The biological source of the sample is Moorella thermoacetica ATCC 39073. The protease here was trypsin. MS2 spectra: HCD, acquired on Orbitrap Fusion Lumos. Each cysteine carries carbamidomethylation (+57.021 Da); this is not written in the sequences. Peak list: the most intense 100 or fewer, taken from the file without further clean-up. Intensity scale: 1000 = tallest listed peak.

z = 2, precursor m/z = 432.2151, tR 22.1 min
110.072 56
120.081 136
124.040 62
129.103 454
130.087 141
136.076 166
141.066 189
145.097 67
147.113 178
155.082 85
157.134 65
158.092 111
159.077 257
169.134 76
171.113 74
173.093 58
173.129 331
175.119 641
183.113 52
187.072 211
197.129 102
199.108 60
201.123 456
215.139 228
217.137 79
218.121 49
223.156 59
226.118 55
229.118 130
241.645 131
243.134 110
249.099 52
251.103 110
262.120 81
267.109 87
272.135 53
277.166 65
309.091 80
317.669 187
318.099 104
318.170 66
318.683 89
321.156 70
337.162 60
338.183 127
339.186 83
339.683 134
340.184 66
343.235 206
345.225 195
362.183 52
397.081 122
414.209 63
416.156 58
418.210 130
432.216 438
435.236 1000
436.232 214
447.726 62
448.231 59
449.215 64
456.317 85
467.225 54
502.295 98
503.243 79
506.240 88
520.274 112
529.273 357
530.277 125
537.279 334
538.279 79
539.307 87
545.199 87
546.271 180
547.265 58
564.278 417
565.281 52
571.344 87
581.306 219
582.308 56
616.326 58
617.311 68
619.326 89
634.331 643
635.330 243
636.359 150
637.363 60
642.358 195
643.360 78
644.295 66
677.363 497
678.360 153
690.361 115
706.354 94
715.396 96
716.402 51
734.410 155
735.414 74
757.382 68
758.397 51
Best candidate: GEIEPYR
Posterior probability: 99%
Mods: none | Chemical formula: C38H58N10O13 | Calculated monoisotopic mass: 862.4185 Da | Backbone bonds with an ion: 5 of 6 | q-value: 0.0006
Peak assignments: 175.119 -> y1; 338.183 -> y2; 435.236 -> y3; 564.278 -> y4; 677.363 -> y5; 187.072 -> b2; 158.092 -> y1-17; 321.156 -> y2-17; 418.210 -> y3-17; 546.271 -> y4-18; 159.077 -> a2; 432.216 -> prec^2+; 340.184 -> internal-IEP; 136.076 -> immonium Y; 565.281 -> y4 13C
Looks chimeric with: KYDLPVK (2+, m/z 431.76): 147.113 -> y1; 343.235 -> y3; 456.317 -> y4; 520.274 -> b4; 571.344 -> y5; 716.402 -> b6; 734.410 -> y6